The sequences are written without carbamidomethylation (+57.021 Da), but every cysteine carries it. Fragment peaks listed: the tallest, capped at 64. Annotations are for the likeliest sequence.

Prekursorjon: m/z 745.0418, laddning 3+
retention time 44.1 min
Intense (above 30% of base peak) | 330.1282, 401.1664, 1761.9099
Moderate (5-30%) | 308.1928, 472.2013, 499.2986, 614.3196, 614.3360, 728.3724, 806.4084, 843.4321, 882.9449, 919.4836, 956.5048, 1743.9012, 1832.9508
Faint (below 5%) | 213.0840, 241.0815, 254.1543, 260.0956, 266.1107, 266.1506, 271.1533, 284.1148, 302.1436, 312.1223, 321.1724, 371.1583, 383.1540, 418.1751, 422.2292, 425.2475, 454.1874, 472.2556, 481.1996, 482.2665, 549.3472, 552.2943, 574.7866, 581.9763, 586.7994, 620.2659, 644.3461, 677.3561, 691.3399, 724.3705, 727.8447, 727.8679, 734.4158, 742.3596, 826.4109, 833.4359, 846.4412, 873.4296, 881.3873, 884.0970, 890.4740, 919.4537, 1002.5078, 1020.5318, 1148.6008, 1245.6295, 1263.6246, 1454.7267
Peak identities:
| m/z | ion |
|---|---|
| 499.2986 | y5 |
| 614.3196 | y6 |
| 843.4321 | y8 |
| 956.5048 | y9 |
| 586.7994 | y11^2+ |
| 1454.7267 | y14 |
| 727.8679 | y14^2+ |
| 1761.9099 | y17 |
| 1832.9508 | y18 |
| 330.1282 | b3 |
| 401.1664 | b4 |
| 472.2013 | b5 |
| 425.2475 | y4-NH3 |
| 482.2665 | y5-NH3 |
| 724.3705 | y7-H2O |
| 826.4109 | y8-NH3 |
| 1743.9012 | y17-H2O |
| 241.0815 | b2-H2O |
| 312.1223 | b3-H2O |
| 383.1540 | b4-H2O |
| 454.1874 | b5-H2O |
| 266.1506 | int(APP) |
| 728.3724 | y14^2+ 13C |
Plausible peptides:
1. [Acetyl]-TDAAAPPLPNASELTQDGPAVR, fairly confident
Modifications: acetylation on the N-terminus
Theoretical neutral mass: 2232.1022 Da
Precursor mass error: +0.6 ppm
Bond coverage: 9 of 21
Taxon: Caulobacter vibrioides
Precursor neutral mass: 2232.104 Da
Residues the ladder does not order: T1-A3, P6-L8, P9-A11, S12-E13, T15-Q16, G18-R22

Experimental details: Source organism: Caulobacter vibrioides NA1000. Conditions of this sample: strain: NA1000; medium: PYE. Cleaved with trypsin. Instrument | timsTOF Pro.